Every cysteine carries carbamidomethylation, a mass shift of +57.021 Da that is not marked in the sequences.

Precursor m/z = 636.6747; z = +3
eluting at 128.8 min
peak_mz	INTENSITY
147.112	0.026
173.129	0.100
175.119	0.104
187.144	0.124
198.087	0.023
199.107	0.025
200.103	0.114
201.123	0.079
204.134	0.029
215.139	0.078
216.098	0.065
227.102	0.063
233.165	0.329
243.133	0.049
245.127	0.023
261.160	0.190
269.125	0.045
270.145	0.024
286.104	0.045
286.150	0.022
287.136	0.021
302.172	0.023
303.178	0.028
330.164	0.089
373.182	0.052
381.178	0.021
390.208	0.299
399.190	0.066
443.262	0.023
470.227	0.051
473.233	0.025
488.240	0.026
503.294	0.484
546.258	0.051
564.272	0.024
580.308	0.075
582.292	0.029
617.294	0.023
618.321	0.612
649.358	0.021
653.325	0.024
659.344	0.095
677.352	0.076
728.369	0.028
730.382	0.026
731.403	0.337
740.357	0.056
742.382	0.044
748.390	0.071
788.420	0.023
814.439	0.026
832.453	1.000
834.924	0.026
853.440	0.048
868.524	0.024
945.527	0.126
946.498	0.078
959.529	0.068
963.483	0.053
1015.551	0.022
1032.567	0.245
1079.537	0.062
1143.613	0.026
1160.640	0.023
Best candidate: FLESSLAQSITLDISQR (confidence 99%)
Calculated mass: 1907.0000 Da
Intensity explained: 83%
Bonds covered: 13 of 16
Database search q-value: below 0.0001
From protein: YbbR-like domain-containing protein (B9G79_09430, A0A1Z3N8J0)
Precursor neutral mass: 1907.002 Da
Order not fixed by the main ion series: F1-L2, I14-S15
Ion assignments:
  173.129 int SL-CO
  175.119 y1
  187.144 int IT-CO
  198.087 int QS-H2O
  200.103 int AQ
  201.123 int SL
  215.139 int IT
  216.098 int QS
  233.165 a2
  243.133 int LE
  261.160 b2
  269.125 int AQS-H2O
  286.150 y2-NH3
  287.136 int AQS
  302.172 int SIT
  303.178 y2
  330.164 int LES
  373.182 y3-NH3
  390.208 b3
  503.294 y4
  546.258 b5-H2O
  564.272 b5
  618.321 y5
  649.358 a6
  659.344 b6-H2O
  677.352 b6
  730.382 b7-H2O
  731.403 y6
  748.390 b7
  814.439 y7-H2O
  832.453 y7
  945.527 y8
  963.483 b9
  1015.551 y9-NH3
  1032.567 y9
  1143.613 y10-NH3
  1160.640 y10

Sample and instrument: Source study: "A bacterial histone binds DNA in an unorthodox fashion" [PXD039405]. Recorded for this sample: organism: Bdellovibrio bacteriovorus; material: cells; extract: whole cell extract; method: Q Exactive, HCD, 120 min gradient. The proteins were cleaved with trypsin. Frag. method: HCD.